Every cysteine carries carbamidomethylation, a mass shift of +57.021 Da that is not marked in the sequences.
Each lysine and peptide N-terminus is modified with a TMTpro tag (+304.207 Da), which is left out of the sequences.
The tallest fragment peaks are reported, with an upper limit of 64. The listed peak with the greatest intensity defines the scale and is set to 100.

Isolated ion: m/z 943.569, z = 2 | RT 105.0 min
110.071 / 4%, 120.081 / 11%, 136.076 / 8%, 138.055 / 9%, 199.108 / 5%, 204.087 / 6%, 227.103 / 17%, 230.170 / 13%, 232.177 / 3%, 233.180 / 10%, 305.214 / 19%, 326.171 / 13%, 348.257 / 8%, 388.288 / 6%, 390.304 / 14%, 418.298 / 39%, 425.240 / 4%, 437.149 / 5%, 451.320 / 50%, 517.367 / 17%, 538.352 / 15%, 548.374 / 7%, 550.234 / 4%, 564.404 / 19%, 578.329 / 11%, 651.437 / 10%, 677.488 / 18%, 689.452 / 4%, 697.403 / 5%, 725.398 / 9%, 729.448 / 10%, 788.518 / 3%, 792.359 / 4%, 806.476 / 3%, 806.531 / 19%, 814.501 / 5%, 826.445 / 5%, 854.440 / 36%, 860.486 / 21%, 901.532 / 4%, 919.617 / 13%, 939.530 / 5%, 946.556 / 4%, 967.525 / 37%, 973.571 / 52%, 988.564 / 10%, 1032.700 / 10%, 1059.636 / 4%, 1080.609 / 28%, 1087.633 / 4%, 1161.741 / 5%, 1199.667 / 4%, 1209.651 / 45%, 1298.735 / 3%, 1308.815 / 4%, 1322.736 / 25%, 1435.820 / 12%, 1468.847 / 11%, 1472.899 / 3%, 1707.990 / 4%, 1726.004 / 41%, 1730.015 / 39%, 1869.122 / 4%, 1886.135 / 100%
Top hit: ICFELLELLK, confident
Modifications: only the fixed ones | Formula: C76[13C]14H150N14[15N]4O22S | Calculated monoisotopic mass: 1885.1244 Da | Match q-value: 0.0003 | From protein: Splicing factor 3B subunit 1 (Sf3b1, G3V7T6) | Protein positions: 1058-1067 | Observed mass: 1885.123 Da
Ion assignments:
451.320	y1
564.404	y2
677.488	y3
806.531	y4
919.617	y5
1032.700	y6
1161.741	y7
1308.815	y8
1468.847	y9
418.298	b1
578.329	b2
725.398	b3
854.440	b4
967.525	b5
1080.609	b6
1209.651	b7
1322.736	b8
1435.820	b9
788.518	y4-H2O
390.304	a1
697.403	a3
826.445	a4
939.530	a5
1886.135	parent
437.149	int(CFE)
550.234	int(CFEL)
120.081	F immonium
305.214	intact tag

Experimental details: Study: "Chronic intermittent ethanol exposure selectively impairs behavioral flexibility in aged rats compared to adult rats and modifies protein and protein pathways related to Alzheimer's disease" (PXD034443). The sample was sourced from Rattus norvegicus. Sample conditions: material: hippocampus; time: aged (70 weeks old at start); tmt mix: ethanol gavage and water gavage rats; fraction: 18. enzyme=trypsin. Instrument of acquisition: Q Exactive HF.